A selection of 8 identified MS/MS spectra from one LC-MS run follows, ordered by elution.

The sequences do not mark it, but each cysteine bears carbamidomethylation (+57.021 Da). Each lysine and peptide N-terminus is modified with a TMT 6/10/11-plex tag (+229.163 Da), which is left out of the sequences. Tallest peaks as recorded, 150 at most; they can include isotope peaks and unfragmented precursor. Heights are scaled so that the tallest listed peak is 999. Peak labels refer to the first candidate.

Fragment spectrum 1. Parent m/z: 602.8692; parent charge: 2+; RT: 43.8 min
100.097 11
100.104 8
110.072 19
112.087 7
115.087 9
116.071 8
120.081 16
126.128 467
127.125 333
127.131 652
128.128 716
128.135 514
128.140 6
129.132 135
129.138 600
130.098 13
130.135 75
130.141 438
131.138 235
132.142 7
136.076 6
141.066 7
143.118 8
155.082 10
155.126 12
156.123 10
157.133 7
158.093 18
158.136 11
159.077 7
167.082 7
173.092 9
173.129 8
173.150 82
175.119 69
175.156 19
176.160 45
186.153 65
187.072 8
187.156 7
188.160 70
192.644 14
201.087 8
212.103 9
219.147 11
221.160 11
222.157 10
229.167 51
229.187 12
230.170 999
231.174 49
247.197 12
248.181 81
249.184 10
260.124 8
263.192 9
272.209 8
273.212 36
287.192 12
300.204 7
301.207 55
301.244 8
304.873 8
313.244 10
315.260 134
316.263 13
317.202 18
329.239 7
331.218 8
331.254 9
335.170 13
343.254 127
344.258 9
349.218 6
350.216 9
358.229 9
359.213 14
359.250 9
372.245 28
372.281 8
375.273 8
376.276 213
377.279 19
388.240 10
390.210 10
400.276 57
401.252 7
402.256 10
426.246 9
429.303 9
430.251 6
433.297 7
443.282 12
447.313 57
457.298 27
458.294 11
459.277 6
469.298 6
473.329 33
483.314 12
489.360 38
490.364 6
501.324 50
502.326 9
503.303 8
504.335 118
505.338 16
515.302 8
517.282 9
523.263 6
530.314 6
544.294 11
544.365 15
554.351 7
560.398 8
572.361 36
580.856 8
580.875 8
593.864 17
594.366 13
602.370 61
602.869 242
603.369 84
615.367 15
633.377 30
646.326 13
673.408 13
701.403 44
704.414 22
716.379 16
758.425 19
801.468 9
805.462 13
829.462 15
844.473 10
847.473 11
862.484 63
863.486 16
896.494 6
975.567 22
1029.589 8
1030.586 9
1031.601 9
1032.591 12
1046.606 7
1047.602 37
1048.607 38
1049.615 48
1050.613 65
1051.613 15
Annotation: 126.128 [reporter ion], 127.125 [reporter ion], 127.131 [reporter ion], 128.128 [reporter ion], 128.135 [reporter ion], 128.140 [reporter ion], 129.132 [reporter ion], 129.138 [reporter ion], 130.135 [reporter ion], 130.141 [reporter ion], 131.138 [reporter ion], 132.142 [reporter ion iso1], 230.170 [tag ion], 231.174 [tag ion iso1], 315.260 [a1], 316.263 [a1 iso1], 343.254 [b1], 344.258 [b1 iso1], 359.250 [y1-NH3], 372.281 [a2], 376.276 [y1], 377.279 [y1 iso1], 400.276 [b2], 429.303 [y2-H2O], 447.313 [y2], 473.329 [a3], 483.314 [b3-H2O], 501.324 [b3], 502.326 [b3 iso1], 504.335 [y3], 505.338 [y3 iso1], 544.365 [a4], 554.351 [b4-H2O], 572.361 [b4], 593.864 [p-H2O++], 594.366 [p-H2O++ iso1], 602.869 [p++], 603.369 [p++ iso1], 615.367 [y4-H2O], 633.377 [y4], 673.408 [a5], 701.403 [b5], 704.414 [y5], 758.425 [b6], 801.468 [a7], 805.462 [y6], 829.462 [b7], 844.473 [y7-H2O], 862.484 [y7], 863.486 [y7 iso1]
Rank 1: IGTAEGAK (prob. 0.99)

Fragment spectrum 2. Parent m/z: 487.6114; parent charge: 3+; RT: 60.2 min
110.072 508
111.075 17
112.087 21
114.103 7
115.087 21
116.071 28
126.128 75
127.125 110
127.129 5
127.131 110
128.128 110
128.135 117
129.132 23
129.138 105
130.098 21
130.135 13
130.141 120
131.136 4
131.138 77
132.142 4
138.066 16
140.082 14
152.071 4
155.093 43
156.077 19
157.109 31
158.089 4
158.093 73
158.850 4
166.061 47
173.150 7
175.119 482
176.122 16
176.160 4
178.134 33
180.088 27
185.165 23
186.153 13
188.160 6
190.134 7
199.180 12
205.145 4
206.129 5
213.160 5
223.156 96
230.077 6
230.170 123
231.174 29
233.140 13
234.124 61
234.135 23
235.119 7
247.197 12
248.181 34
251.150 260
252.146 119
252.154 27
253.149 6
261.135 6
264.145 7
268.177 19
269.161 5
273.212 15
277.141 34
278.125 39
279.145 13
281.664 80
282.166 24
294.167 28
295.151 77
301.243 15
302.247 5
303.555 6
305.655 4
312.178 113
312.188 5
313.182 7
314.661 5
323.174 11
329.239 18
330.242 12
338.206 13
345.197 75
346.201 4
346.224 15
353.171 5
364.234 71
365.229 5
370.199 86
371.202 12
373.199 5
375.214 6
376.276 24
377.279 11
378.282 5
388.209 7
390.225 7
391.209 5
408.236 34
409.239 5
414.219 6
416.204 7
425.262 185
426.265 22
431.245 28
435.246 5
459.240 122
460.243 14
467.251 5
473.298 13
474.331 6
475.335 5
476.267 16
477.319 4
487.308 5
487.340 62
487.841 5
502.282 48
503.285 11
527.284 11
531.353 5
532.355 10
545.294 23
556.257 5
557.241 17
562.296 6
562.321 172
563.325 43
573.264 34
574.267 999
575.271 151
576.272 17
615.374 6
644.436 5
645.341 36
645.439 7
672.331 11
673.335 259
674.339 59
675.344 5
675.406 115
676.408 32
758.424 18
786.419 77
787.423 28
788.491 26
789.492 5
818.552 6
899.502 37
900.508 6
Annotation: 110.072 [imm(H)], 111.075 [imm(H) iso1], 112.087 [imm(R-NH3)], 126.128 [reporter ion], 127.125 [reporter ion], 127.129 [reporter ion], 127.131 [reporter ion], 128.128 [reporter ion], 128.135 [reporter ion], 129.132 [reporter ion], 129.138 [reporter ion], 130.135 [reporter ion], 130.141 [reporter ion], 131.136 [reporter ion], 131.138 [reporter ion], 132.142 [reporter ion iso1], 157.109 [y1-H2O], 158.093 [y1-NH3], 175.119 [y1], 176.122 [y1 iso1], 185.165 [int VI-CO], 213.160 [int VI], 223.156 [int LH-CO], 230.077 [int ND], 230.170 [tag ion], 231.174 [tag ion iso1], 251.150 [int LH], 252.154 [int LH iso1], 281.664 [y4++], 282.166 [y4++ iso1], 294.167 [y2-H2O], 295.151 [y2-NH3], 312.178 [y2], 313.182 [y2 iso1], 338.206 [y5++], 345.197 [b1], 346.201 [b1 iso1], 364.234 [int ILH], 388.209 [int HLH], 408.236 [y3-NH3], 409.239 [y3-NH3 iso1], 425.262 [y3], 426.265 [y3 iso1], 431.245 [a2], 459.240 [b2], 460.243 [b2 iso1], 477.319 [int ILHL], 545.294 [y4-NH3], 556.257 [b3-H2O], 557.241 [b3-NH3], 562.321 [y4], 563.325 [y4 iso1], 574.267 [b3], 575.271 [b3 iso1], 576.272 [b3 iso2], 645.341 [a4], 673.335 [b4], 674.339 [b4 iso1], 675.344 [b4 iso2], 675.406 [y5], 676.408 [y5 iso1], 758.424 [a5], 786.419 [b5], 787.423 [b5 iso1], 788.491 [y6], 789.492 [y6 iso1], 899.502 [b6], 900.508 [b6 iso1]
Rank 1: DNDVILHLHR (prob. 0.99)

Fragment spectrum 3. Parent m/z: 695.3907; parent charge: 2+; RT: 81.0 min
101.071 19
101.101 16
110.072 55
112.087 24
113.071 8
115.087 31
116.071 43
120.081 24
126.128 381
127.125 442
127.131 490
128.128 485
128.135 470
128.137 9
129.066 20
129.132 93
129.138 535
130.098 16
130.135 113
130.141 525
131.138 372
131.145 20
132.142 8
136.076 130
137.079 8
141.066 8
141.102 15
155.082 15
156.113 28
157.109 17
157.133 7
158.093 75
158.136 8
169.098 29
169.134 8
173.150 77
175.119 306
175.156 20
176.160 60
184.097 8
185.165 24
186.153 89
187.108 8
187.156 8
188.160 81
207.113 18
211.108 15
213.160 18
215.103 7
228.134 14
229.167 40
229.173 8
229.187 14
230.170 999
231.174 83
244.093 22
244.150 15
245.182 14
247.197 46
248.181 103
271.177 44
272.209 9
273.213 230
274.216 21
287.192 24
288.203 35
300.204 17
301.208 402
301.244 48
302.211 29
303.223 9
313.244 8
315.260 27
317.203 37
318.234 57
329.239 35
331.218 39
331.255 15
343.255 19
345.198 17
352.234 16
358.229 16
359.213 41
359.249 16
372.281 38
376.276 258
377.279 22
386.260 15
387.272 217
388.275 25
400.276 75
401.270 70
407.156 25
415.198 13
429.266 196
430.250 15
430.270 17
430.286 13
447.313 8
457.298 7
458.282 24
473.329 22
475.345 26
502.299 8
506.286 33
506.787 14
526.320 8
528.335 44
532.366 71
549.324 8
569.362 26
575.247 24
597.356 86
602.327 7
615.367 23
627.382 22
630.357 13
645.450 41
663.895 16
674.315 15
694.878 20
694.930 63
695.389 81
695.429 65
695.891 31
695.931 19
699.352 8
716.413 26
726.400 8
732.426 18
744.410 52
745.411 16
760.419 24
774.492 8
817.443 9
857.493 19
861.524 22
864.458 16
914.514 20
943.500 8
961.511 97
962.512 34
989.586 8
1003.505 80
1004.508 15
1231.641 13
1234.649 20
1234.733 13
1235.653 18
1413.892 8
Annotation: 101.071 [imm(Q)], 112.087 [imm(R-NH3)], 126.128 [reporter ion], 127.125 [reporter ion], 127.131 [reporter ion], 128.128 [reporter ion], 128.135 [reporter ion], 128.137 [reporter ion], 129.132 [reporter ion], 129.138 [reporter ion], 130.135 [reporter ion], 130.141 [reporter ion], 131.138 [reporter ion], 131.145 [reporter ion], 132.142 [reporter ion iso1], 136.076 [imm(Y)], 137.079 [imm(Y) iso1], 157.109 [y1-H2O], 158.093 [y1-NH3], 175.119 [y1], 230.170 [tag ion], 231.174 [tag ion iso1], 244.093 [int GAD], 271.177 [y2-NH3], 273.213 [a1], 274.216 [a1 iso1], 288.203 [y2], 301.208 [b1], 302.211 [b1 iso1], 387.272 [y3], 388.275 [y3 iso1], 401.270 [a2], 407.156 [int YGAD], 429.266 [b2], 430.270 [b2 iso1], 502.299 [y4], 526.320 [b3], 569.362 [a4], 575.247 [int PAYGAD], 597.356 [b4], 630.357 [y6], 695.389 [p++], 695.891 [p++ iso1], 732.426 [a5], 760.419 [b5], 817.443 [b6], 864.458 [y8], 943.500 [y9-H2O], 961.511 [y9], 962.512 [y9 iso1], 1003.505 [b8], 1004.508 [b8 iso1]
Rank 1: AQPAYGADVLR (prob. 0.99)

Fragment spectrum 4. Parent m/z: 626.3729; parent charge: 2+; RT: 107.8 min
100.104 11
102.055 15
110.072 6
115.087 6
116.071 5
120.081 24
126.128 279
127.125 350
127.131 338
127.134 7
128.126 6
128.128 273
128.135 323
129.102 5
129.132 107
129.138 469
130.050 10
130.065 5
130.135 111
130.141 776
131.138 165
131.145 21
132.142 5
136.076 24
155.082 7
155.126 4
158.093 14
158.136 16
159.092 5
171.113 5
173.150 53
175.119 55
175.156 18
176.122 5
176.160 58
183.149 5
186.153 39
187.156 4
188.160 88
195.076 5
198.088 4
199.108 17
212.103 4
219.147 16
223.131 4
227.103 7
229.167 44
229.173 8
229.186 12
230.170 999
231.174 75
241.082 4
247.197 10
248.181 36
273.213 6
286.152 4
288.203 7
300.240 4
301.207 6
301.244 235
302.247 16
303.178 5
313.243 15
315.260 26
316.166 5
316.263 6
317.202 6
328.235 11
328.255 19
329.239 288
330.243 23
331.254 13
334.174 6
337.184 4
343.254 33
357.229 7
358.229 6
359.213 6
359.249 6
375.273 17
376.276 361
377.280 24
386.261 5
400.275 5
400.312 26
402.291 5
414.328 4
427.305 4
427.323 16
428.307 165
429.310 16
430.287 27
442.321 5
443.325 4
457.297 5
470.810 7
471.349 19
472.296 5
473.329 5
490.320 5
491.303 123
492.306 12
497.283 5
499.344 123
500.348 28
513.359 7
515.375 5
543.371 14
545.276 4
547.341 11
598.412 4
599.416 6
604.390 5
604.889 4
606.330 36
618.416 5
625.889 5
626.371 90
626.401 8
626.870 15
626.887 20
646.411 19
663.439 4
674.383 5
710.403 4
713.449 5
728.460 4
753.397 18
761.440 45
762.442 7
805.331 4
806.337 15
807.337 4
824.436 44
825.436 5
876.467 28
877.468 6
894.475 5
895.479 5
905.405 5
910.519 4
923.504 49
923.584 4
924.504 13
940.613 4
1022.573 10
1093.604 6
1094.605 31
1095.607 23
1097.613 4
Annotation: 120.081 [imm(F)], 126.128 [reporter ion], 127.125 [reporter ion], 127.131 [reporter ion], 127.134 [reporter ion], 128.126 [reporter ion], 128.128 [reporter ion], 128.135 [reporter ion], 129.132 [reporter ion], 129.138 [reporter ion], 130.135 [reporter ion], 130.141 [reporter ion], 131.138 [reporter ion], 131.145 [reporter ion], 132.142 [reporter ion iso1], 171.113 [int VA], 230.170 [tag ion], 231.174 [tag ion iso1], 301.244 [a1], 302.247 [a1 iso1], 329.239 [b1], 330.243 [b1 iso1], 359.249 [y1-NH3], 376.276 [y1], 377.280 [y1 iso1], 400.312 [a2], 428.307 [b2], 429.310 [b2 iso1], 471.349 [a3], 491.303 [y2], 492.306 [y2 iso1], 499.344 [b3], 500.348 [b3 iso1], 606.330 [y3], 618.416 [a4], 626.371 [p++], 626.870 [p++ iso1], 646.411 [b4], 753.397 [y4], 761.440 [b5], 762.442 [b5 iso1], 824.436 [y5], 825.436 [y5 iso1], 876.467 [b6], 877.468 [b6 iso1], 923.504 [y6], 924.504 [y6 iso1]
Rank 1: VVAFDDK (prob. 0.99)

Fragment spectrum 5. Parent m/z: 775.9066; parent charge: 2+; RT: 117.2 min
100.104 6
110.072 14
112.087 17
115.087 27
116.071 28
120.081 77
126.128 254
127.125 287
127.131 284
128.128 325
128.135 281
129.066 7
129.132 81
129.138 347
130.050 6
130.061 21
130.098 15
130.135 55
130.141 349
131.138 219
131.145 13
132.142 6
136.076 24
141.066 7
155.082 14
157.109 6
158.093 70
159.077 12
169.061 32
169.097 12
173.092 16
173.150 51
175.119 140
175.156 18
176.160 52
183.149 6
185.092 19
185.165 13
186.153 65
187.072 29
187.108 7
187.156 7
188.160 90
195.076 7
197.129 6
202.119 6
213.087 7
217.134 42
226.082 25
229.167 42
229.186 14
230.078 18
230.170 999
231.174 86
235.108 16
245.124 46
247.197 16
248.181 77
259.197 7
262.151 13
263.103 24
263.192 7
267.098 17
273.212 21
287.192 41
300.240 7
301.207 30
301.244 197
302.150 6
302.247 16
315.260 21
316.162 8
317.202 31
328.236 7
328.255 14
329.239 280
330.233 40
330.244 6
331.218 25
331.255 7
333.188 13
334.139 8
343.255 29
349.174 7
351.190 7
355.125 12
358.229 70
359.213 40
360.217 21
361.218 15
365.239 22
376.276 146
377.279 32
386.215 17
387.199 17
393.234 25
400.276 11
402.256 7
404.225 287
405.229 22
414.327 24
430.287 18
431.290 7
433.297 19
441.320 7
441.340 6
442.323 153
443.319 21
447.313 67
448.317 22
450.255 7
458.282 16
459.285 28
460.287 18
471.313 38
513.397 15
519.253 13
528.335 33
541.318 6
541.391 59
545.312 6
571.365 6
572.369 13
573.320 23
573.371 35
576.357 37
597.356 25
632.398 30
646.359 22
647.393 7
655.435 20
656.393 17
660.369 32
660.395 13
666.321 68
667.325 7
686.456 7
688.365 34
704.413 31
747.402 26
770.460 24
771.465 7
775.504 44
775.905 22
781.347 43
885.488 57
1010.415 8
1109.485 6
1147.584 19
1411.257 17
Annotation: 112.087 [imm(R-NH3)], 120.081 [imm(F)], 126.128 [reporter ion], 127.125 [reporter ion], 127.131 [reporter ion], 128.128 [reporter ion], 128.135 [reporter ion], 129.132 [reporter ion], 129.138 [reporter ion], 130.135 [reporter ion], 130.141 [reporter ion], 131.138 [reporter ion], 131.145 [reporter ion], 132.142 [reporter ion iso1], 157.109 [y1-H2O], 158.093 [y1-NH3], 175.119 [y1], 230.170 [tag ion], 231.174 [tag ion iso1], 245.124 [y2-NH3], 262.151 [y2], 301.244 [a1], 302.247 [a1 iso1], 316.162 [y3-NH3], 329.239 [b1], 330.244 [b1 iso1], 333.188 [y3], 334.139 [int FDA], 386.215 [y4-H2O], 387.199 [y4-NH3], 404.225 [y4], 405.229 [y4 iso1], 414.327 [a2], 442.323 [b2], 513.397 [a3], 519.253 [y5], 541.391 [b3], 655.435 [b4], 666.321 [y6], 667.325 [y6 iso1], 770.460 [b5], 771.465 [b5 iso1], 775.905 [p++], 781.347 [y7], 885.488 [b6], 1010.415 [y9], 1109.485 [y10], 1147.584 [b8]
Rank 1: VIVNDDFDAASR (prob. 0.99)

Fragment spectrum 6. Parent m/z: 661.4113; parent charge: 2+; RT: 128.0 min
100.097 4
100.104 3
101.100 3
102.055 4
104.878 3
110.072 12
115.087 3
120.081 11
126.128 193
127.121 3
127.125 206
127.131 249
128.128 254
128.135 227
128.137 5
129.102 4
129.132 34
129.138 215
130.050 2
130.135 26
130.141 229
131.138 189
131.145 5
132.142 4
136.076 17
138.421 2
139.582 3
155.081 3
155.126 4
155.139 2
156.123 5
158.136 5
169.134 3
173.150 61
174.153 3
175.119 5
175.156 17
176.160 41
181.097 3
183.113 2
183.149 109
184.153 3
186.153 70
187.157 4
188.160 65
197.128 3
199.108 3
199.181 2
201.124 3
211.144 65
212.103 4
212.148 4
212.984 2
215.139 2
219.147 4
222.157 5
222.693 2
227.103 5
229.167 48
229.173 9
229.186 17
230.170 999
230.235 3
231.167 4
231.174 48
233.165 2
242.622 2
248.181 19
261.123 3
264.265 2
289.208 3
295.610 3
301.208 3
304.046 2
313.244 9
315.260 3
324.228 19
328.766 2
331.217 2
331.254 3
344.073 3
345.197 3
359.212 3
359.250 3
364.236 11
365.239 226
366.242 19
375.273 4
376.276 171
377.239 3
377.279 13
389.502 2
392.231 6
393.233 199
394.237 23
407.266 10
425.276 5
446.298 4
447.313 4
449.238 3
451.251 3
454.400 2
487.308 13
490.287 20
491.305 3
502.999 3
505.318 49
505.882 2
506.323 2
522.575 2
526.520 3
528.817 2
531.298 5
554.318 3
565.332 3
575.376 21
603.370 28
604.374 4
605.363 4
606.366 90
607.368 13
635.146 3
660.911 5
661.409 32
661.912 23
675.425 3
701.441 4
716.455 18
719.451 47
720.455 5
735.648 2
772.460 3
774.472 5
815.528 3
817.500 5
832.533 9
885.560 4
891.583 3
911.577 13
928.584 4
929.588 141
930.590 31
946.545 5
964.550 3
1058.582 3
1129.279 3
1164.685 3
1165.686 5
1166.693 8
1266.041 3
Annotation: 102.055 [imm(E)], 126.128 [reporter ion], 127.121 [reporter ion], 127.125 [reporter ion], 127.131 [reporter ion], 128.128 [reporter ion], 128.135 [reporter ion], 128.137 [reporter ion], 129.132 [reporter ion], 129.138 [reporter ion], 130.135 [reporter ion], 130.141 [reporter ion], 131.138 [reporter ion], 131.145 [reporter ion], 132.142 [reporter ion iso1], 136.076 [imm(Y)], 183.149 [int PI-CO], 184.153 [int PI-CO iso1], 197.128 [int LT-H2O], 211.144 [int PI], 212.148 [int PI iso1], 215.139 [int LT], 230.170 [tag ion], 231.174 [tag ion iso1], 324.228 [int PIL], 359.250 [y1-NH3], 365.239 [a1], 366.242 [a1 iso1], 376.276 [y1], 377.279 [y1 iso1], 393.233 [b1], 394.237 [b1 iso1], 425.276 [int PILT], 487.308 [y2-H2O], 490.287 [b2], 505.318 [y2], 506.323 [y2 iso1], 554.318 [int PILTE], 575.376 [a3], 603.370 [b3], 604.374 [b3 iso1], 606.366 [y3], 607.368 [y3 iso1], 661.409 [p++], 661.912 [p++ iso1], 701.441 [y4-H2O], 716.455 [b4], 719.451 [y4], 720.455 [y4 iso1], 817.500 [b5], 832.533 [y5], 911.577 [y6-H2O], 929.588 [y6], 930.590 [y6 iso1], 946.545 [b6]
Rank 1: YPILTEK (prob. 0.99)

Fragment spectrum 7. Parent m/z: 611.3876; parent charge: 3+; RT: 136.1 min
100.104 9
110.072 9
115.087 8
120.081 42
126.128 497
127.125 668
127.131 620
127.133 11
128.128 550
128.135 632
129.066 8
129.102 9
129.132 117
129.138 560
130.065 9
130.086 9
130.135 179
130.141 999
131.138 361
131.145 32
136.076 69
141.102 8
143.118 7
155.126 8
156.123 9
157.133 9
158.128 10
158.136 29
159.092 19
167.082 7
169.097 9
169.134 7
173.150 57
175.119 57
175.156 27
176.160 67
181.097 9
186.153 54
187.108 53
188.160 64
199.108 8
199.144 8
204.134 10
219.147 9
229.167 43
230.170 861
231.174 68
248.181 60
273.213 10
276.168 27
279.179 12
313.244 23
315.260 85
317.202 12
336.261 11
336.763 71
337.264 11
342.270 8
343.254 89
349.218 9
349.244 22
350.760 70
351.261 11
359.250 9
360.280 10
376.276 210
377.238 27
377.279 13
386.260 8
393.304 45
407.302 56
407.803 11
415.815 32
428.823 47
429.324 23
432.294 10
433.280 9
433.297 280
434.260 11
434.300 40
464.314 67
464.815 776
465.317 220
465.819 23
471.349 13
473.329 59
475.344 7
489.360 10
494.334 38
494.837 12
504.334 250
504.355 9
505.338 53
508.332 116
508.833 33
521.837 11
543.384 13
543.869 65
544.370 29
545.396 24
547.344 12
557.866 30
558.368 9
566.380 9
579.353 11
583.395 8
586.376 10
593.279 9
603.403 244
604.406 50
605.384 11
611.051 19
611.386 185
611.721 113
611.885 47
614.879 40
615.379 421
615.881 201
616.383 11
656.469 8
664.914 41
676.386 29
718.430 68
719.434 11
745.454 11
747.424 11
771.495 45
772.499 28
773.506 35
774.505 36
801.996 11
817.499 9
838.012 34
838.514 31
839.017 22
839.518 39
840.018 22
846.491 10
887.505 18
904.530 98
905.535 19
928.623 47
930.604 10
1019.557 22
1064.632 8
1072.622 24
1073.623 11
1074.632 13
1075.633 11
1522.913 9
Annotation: 126.128 [reporter ion], 127.125 [reporter ion], 127.131 [reporter ion], 127.133 [reporter ion], 128.128 [reporter ion], 128.135 [reporter ion], 129.066 [int AG], 129.132 [reporter ion], 129.138 [reporter ion], 130.135 [reporter ion], 130.141 [reporter ion], 131.138 [reporter ion], 131.145 [reporter ion], 169.097 [int SV-H2O], 187.108 [int SV], 230.170 [tag ion], 231.174 [tag ion iso1], 315.260 [a1], 343.254 [b1], 350.760 [b2++], 351.261 [b2++ iso1], 359.250 [y1-NH3], 376.276 [y1], 377.279 [y1 iso1], 407.302 [b3++], 407.803 [b3++ iso1], 433.297 [y2], 434.300 [y2 iso1], 464.815 [b4++], 465.317 [b4++ iso1], 465.819 [b4++ iso2], 471.349 [int KL], 504.334 [y3], 505.338 [y3 iso1], 508.332 [b5++], 508.833 [b5++ iso1], 557.866 [b6++], 558.368 [b6++ iso1], 586.376 [y4-NH3], 603.403 [y4], 604.406 [y4 iso1], 605.384 [p-H2O+++], 611.386 [p+++], 611.721 [p+++ iso1], 615.379 [b7++], 615.881 [b7++ iso1], 616.383 [b7++ iso2], 664.914 [b8++], 718.430 [y5], 719.434 [y5 iso1], 745.454 [y10++], 817.499 [y6], 887.505 [y7-NH3], 904.530 [y7], 905.535 [y7 iso1], 928.623 [b4], 1019.557 [y8]
Rank 1: LKLDSVDVAGK (prob. 0.99)

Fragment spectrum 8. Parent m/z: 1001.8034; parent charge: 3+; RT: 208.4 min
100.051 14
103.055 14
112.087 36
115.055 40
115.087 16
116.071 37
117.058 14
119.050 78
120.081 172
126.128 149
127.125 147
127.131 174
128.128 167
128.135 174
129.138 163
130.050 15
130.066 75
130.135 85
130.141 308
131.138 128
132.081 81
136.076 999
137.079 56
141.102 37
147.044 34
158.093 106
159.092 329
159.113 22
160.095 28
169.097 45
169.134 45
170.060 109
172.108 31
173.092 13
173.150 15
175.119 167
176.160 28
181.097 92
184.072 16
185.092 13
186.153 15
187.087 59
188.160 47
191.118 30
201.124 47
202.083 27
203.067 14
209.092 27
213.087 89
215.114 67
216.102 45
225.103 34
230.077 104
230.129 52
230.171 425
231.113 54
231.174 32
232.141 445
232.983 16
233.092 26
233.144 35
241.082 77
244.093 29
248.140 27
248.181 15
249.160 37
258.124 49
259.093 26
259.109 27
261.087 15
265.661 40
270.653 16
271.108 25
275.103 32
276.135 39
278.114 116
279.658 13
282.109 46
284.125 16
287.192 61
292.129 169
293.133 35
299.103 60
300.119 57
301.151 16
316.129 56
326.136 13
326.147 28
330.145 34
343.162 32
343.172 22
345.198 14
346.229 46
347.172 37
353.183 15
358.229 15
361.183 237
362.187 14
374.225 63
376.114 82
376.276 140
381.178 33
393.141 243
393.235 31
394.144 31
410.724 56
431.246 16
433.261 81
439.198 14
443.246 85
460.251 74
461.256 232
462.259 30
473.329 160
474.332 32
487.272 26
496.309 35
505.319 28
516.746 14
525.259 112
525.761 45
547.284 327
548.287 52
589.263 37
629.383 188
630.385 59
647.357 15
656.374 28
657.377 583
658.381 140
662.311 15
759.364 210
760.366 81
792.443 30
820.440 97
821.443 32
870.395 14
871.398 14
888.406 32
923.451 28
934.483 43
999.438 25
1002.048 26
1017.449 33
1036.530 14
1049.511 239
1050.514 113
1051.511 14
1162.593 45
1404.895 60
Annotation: 112.087 [imm(R-NH3)], 120.081 [imm(F)], 126.128 [reporter ion], 127.125 [reporter ion], 127.131 [reporter ion], 128.128 [reporter ion], 128.135 [reporter ion], 129.138 [reporter ion], 130.135 [reporter ion], 130.141 [reporter ion], 131.138 [reporter ion], 136.076 [imm(Y)], 137.079 [imm(Y) iso1], 158.093 [y1-NH3], 159.092 [imm(W)], 160.095 [imm(W) iso1], 175.119 [y1], 181.097 [y3++], 185.092 [int SP], 202.083 [int ND-CO], 203.067 [int DS], 213.087 [int PD], 215.114 [y2-NH3], 230.077 [int ND], 230.129 [int AW-CO], 230.171 [tag ion], 231.174 [tag ion iso1], 232.141 [y2], 233.144 [y2 iso1], 241.082 [int EE-H2O], 248.140 [int QF-CO], 258.124 [int AW], 259.093 [int EE], 276.135 [int QF], 278.114 [int YN], 282.109 [int PDS-H2O], 287.192 [b1], 292.129 [int YQ], 293.133 [int YQ iso1], 300.119 [int PDS], 316.129 [int WE], 343.162 [int NDI], 343.172 [y3-H2O], 346.229 [a2], 347.172 [int QFA], 361.183 [y3], 362.187 [y3 iso1], 374.225 [b2], 393.141 [int YND], 394.144 [int YND iso1], 433.261 [a3], 439.198 [int YQF], 443.246 [b3-H2O], 460.251 [y4], 461.256 [b3], 462.259 [b3 iso1], 547.284 [y5], 548.287 [y5 iso1], 589.263 [int PVYND], 629.383 [a5], 630.385 [a5 iso1], 657.377 [b5], 658.381 [b5 iso1], 662.311 [y6], 759.364 [y7], 760.366 [y7 iso1], 792.443 [a6], 820.440 [b6], 821.443 [b6 iso1], 870.395 [y8-H2O], 871.398 [y8-H2O iso1], 888.406 [y8], 934.483 [b7], 999.438 [y9-H2O], 1017.449 [y9], 1049.511 [b8], 1050.514 [b8 iso1], 1051.511 [b8 iso2], 1162.593 [b9]
Rank 1: GSSPVYNDIYQFAWEEEPDSVEGR (prob. 0.99)

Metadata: The specimen is from Emiliania huxleyi. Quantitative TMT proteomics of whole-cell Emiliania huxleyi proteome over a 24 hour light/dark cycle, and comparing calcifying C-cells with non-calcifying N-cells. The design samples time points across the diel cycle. Cleavage enzyme: trypsin. Instrument = Q Exactive HF; fragmentation = HCD.